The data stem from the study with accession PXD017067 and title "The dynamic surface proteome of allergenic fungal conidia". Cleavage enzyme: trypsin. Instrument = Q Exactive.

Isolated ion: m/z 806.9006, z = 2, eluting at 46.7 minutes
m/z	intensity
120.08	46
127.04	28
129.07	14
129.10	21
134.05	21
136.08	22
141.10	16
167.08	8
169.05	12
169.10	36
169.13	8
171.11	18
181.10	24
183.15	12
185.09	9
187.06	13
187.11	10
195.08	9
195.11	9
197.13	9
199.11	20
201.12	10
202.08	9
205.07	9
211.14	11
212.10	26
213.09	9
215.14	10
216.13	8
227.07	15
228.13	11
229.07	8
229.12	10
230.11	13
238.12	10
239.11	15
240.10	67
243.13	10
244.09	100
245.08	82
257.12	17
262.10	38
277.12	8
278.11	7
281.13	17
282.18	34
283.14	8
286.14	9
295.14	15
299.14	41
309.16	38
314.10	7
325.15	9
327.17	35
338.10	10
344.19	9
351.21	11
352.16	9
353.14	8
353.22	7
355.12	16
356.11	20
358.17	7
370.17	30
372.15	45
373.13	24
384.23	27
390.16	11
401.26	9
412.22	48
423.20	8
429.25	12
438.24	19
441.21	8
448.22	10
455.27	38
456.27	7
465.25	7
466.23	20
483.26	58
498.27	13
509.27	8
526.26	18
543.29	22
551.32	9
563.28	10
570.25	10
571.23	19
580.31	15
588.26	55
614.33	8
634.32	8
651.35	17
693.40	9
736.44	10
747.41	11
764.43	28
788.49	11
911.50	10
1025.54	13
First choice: APSNLPAIFNPTQQD
Certainty: firm
Theoretical neutral mass: 1611.7893 Da; Mass error: -1.6 ppm; Share of listed intensity explained: 65%; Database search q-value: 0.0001; Protein: Small ribosomal subunit protein uS2 (RPS0, A0A177E320); Neutral mass: 1611.787 Da; Cleavage: one end was not made by the enzyme; Order not fixed by the main ion series: A1-P2, S3-N4, P11-T12
Peak identities: y1 134.05; y2 262.10; y3 390.16; y5 588.26; b2 169.10; b4 370.17; b5 483.26; b6 580.31; b7 651.35; b8 764.43; b9 911.50; b10 1025.54; y2-H2O 244.09; y2-NH3 245.08; y3-H2O 372.15; y3-NH3 373.13; y5-H2O 570.25; y5-NH3 571.23; b3-H2O 238.12; b4-H2O 352.16; b4-NH3 353.14; b5-H2O 465.25; b5-NH3 466.23; b6-NH3 563.28; b7-NH3 634.32; b8-NH3 747.41; a2 141.10; a3 228.13; a8 736.44; int PS-H2O 167.08; int PT-CO 171.11; int PT-H2O 181.10; int LP-CO 183.15; int PS 185.09; int PT 199.11; int SN 202.08; int LP 211.14; int NP 212.10; int TQ 230.11; int QQ 257.12; int PSN-H2O 281.13; int LPA 282.18; int PSN 299.14; int PTQ-H2O 309.16; int PTQ 327.17; int TQQ 358.17; int PSNL 412.22; int PAIF 429.25; int NPTQ 441.21; int PSNLP 509.27; int PAIFN 543.29; Imm-F 120.08